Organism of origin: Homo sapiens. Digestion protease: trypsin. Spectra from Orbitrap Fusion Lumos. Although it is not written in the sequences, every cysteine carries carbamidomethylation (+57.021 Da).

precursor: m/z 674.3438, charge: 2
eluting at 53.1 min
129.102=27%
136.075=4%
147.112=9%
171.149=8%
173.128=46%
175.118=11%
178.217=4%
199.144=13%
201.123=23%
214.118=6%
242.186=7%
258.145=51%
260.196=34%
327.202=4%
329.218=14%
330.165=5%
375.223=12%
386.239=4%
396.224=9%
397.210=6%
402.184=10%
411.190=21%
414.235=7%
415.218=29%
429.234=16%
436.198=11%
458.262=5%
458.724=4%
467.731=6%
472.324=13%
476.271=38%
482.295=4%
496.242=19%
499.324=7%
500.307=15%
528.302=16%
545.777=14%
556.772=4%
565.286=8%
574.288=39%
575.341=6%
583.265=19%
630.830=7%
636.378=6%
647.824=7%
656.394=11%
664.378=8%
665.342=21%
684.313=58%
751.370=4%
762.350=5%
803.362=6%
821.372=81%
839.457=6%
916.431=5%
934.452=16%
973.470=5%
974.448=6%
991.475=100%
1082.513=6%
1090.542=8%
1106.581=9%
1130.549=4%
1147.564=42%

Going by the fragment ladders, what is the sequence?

For precursor m/z 674.3438 and charge 2+: neutral mass 1346.673 Da.

Start at 19.018 (water plus a proton) and follow the y series from the C-terminus:
y1 175.118: +156.100 = R
y3 436.198: +261.080 = a gap, perhaps C(+57.02) + T, or M(+15.99) + N
y4 583.265: +147.067 = F
y5 684.313: +101.048 = T
y6 821.372: +137.059 = H
y7 934.452: +113.080 = L/I
y8 991.475: +57.023 = G
y9 1090.542: +99.067 = V
y10 1147.564: +57.022 = G
Between the last y ion and the whole peptide (MH+): 200.12 = a gap, perhaps L/I + S, or T + V

From the N-terminus, the b series, with one proton (1.007) as its origin:
b2 201.123: +200.116 = a gap, perhaps L/I + S, or T + V
b3 258.145: +57.022 = G
b ion 414.235: +156.090 = a gap, perhaps R, or G + V
b ion 664.378: +250.143 = a gap, perhaps H + L/I

Combined: [200.116]GVGLHTF[261.080]R. These steps give only the mass of each gap. Mass does not tell L from I, so L stands for either.

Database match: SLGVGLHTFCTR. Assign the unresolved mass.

SL weighs 200.116, for the gap of 200.116.
C[Carbamidomethyl]T weighs 261.078, for the gap of 261.080.
The whole peptide comes to 1346.677 Da, against 1346.673 measured.

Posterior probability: 0.99
Fragment matches: a2 at 173.128 | y1 at 175.118 | b2 at 201.123 | internal-GVG at 214.118 | b3 at 258.145 | internal-LGVG at 327.202 | a5 at 386.239 | b5-H2O at 396.224 | y6-H2O^2 at 402.184 | y6^2 at 411.190 | b5 at 414.235 | y3 at 436.198 | y7-H2O^2 at 458.724 | y7^2 at 467.731 | y8^2 at 496.242 | y9^2 at 545.777 | y10-H2O^2 at 565.286 | y10^2 at 574.288 | y4 at 583.265 | y11^2 at 630.830 | a7 at 636.378 | b7 at 664.378 | precursor-H2O^2 at 665.342 | y5 at 684.313 | y6-H2O at 803.362 | y6 at 821.372 | y7 at 934.452 | y8-H2O at 973.470 | y8-NH3 at 974.448 | y8 at 991.475 | y9 at 1090.542 | y10-NH3 at 1130.549 | y10 at 1147.564